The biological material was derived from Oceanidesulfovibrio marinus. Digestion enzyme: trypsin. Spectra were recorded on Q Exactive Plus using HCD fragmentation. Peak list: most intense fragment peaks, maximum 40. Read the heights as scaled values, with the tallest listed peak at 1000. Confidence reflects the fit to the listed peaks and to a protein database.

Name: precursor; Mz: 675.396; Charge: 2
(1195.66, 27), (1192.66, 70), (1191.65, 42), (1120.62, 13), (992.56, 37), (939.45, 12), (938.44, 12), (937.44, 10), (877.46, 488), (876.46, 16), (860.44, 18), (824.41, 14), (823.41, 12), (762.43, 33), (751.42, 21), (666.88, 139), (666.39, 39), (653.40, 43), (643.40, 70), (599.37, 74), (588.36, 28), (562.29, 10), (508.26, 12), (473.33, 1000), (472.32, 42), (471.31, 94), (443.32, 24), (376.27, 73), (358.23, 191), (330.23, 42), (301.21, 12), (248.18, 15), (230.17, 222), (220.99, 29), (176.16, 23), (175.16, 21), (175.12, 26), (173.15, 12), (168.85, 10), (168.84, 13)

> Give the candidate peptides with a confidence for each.
[TMT6plex]-QIQYDPK[TMT6plex], high

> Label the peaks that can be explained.
376.27 is y(1); 473.33 is y(2); 588.36 is y(3); 751.42 is y(4); 992.56 is y(6); 358.23 is b(1); 471.31 is b(2); 599.37 is b(3); 762.43 is b(4); 877.46 is b(5); 860.44 is b(5)-NH3; 330.23 is a(1); 443.32 is a(2); 666.39 is prec-H2O²⁺; 666.88 is prec-NH3²⁺; 230.17 is intact tag

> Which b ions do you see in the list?
b1, b2, b3, b4 and b5.

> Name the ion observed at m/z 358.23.
m/z 358.23: b(1), the first residue (Q), charge 1+.

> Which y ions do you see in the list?
y1, y2, y3, y4 and y6.